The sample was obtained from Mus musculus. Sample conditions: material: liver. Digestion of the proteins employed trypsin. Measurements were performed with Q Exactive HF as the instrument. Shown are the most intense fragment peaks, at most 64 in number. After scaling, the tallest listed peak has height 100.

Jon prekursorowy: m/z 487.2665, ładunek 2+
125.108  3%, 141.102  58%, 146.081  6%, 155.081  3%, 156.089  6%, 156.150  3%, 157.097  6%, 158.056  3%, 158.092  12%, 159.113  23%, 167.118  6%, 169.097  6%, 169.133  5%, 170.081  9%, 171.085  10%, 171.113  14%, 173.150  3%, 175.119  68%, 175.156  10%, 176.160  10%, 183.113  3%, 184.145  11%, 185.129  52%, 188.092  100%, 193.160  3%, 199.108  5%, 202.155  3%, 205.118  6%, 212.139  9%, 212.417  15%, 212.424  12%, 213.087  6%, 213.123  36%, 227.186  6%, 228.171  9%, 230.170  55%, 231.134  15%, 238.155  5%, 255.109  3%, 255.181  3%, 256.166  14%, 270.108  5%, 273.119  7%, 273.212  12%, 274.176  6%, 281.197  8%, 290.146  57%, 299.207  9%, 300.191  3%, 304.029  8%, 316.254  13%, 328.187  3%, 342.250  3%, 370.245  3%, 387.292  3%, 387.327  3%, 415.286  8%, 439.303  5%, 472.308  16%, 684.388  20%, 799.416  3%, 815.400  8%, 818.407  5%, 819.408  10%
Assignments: no assignments
Peptide call: not identified